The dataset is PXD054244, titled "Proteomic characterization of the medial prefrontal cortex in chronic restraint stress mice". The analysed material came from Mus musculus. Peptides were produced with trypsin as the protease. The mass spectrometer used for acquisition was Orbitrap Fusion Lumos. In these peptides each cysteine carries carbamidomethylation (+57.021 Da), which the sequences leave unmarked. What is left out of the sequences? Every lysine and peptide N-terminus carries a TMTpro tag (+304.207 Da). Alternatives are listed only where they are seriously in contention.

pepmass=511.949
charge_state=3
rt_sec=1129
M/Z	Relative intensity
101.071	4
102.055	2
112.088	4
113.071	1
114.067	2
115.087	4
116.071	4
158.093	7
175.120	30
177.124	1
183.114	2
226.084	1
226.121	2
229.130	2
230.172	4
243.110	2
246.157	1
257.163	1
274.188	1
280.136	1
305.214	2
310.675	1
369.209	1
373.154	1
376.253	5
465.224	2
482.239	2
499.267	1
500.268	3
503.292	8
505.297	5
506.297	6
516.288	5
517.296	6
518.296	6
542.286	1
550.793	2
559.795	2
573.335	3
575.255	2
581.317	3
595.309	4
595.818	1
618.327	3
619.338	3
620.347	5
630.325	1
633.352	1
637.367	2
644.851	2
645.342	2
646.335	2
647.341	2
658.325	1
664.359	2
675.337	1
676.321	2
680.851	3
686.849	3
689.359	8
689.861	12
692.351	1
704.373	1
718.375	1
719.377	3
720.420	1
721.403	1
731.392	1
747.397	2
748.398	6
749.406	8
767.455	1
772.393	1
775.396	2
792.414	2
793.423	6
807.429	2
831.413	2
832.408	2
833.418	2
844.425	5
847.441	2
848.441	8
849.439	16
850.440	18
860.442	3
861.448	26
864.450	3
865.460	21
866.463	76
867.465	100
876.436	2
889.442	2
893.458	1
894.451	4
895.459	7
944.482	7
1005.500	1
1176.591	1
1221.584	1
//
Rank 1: ERPQTDSAVAR, probability 90%
Calculated monoisotopic mass: 1532.8232 Da; Cleavages seen: 10 of 10; Protein match: R3H and coiled-coil domain-containing protein 1 (R3hcc1, Q8BSI6); Species: Mus musculus; Residues the ladder does not order: none
Peaks accounted for:
m/z 175.120: y1
m/z 246.157: y2
m/z 503.292: y5
m/z 618.327: y6
m/z 719.377: y7
m/z 847.441: y8
m/z 944.482: y9
m/z 550.793: y10²⁺
m/z 559.795: b7²⁺
m/z 595.309: b8²⁺
m/z 644.851: b9²⁺
m/z 158.093: y1-NH3
m/z 229.130: y2-NH3
m/z 542.286: y10-NH3²⁺
m/z 573.335: b2-NH3
m/z 101.071: Imm-Q
m/z 102.055: Imm-E
m/z 112.088: Imm-R-NH3
m/z 305.214: tag ion